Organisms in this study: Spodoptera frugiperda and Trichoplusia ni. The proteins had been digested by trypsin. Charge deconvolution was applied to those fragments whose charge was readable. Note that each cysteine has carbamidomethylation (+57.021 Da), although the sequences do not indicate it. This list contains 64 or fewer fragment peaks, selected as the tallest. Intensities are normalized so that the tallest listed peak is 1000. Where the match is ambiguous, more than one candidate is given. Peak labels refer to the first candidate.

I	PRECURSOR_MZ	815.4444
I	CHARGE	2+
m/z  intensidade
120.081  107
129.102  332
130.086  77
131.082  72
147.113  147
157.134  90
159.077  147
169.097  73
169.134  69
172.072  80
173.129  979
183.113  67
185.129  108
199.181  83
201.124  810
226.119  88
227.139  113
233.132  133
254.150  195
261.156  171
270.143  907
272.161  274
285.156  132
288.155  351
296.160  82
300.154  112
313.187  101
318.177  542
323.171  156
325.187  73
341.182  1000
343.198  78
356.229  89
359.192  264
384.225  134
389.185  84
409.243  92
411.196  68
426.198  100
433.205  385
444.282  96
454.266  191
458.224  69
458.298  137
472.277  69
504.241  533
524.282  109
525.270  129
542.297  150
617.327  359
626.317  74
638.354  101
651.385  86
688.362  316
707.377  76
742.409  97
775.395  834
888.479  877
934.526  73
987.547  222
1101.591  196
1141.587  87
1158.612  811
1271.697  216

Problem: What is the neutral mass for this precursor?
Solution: Multiplying (m/z − 1.00728) by 2 gives a neutral mass of 1628.874 Da.

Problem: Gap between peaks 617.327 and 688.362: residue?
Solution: The gap comes to 71.035. The residue that fits is alanine (A), residue mass 71.037.

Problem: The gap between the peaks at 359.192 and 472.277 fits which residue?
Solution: gap=113.085; residue=leucine or isoleucine (L/I); residue mass=113.084

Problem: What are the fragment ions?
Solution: 147.113: y1 | 261.156: y2 | 318.177: y3 | 433.205: y4 | 504.241: y5 | 617.327: y6 | 688.362: y7 | 775.395: y8 | 888.479: y9 | 987.547: y10 | 1101.591: y11 | 1158.612: y12 | 1271.697: y13 | 201.124: b2 | 288.155: b3 | 359.192: b4 | 472.277: b5 | 742.409: b8 | 129.102: y1-H2O | 130.086: y1-NH3 | 542.297: y11-H2O 2+ | 1141.587: y12-NH3 | 183.113: b2-H2O | 270.143: b3-H2O | 341.182: b4-H2O | 454.266: b5-H2O | 626.317: b7-NH3 | 173.129: a2 | 444.282: a5 | 131.082: int SA-CO | 157.134: int AL-CO | 159.077: int SA | 172.072: int GN | 185.129: int AL | 254.150: int LSA-H2O | 272.161: int LSA | 285.156: int LGN | 300.154: int LAD | 343.198: int SALA | 384.225: int LGNV

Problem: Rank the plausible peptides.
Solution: SLSALGNVISALADGNK (prob. 0.99)